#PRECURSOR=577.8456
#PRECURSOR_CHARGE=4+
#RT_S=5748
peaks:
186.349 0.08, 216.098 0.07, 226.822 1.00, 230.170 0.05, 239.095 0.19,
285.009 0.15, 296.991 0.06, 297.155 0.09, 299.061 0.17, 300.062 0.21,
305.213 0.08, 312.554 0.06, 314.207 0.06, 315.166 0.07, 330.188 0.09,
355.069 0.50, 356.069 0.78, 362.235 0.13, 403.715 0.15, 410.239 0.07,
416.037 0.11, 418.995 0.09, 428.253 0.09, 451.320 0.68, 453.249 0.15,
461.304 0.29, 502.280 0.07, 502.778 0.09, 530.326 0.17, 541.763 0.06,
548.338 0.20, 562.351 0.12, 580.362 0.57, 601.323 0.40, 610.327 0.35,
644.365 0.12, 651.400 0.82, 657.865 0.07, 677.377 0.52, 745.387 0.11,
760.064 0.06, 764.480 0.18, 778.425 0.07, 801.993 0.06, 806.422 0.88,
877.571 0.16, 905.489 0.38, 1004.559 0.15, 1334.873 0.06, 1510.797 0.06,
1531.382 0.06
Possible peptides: {"[TMTpro]-GVSEEVVNTLVLLAEK[TMTpro]": "99%"}
Modifications: a TMTpro tag on the N-terminus and a TMTpro tag on K16; Molecular formula: C91[13C]14H180N20[15N]4O32; Error: -0.6 ppm; Bond coverage: 12 of 15; Source protein: ATP synthase subunit delta (atpH, Q6MGM4); Protein positions: 70-85; Taxon: Bdellovibrio bacteriovorus
Ions assigned: 806.42: b5, 651.40: y3, 451.32: y1, 580.36: y2, 677.38: b4, 905.49: b6, 461.30: b2, 548.34: b3, 764.48: y4, 530.33: b3-H2O, 877.57: y5, 1004.56: b7, 362.24: b1, 562.35: y2-H2O, 428.25: int(VNTL), 297.16: int(VNT-H2O), 305.21: tag ion, 315.17: int(VNT), 216.10: int(NT), 778.43: a5, 314.21: int(TLV)

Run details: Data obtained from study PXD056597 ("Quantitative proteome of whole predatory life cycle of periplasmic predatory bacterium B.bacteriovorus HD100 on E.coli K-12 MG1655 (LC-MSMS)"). Biological source: Bdellovibrio bacteriovorus HD100. Proteolysis was carried out with trypsin. MS/MS acquired on Orbitrap Fusion Lumos.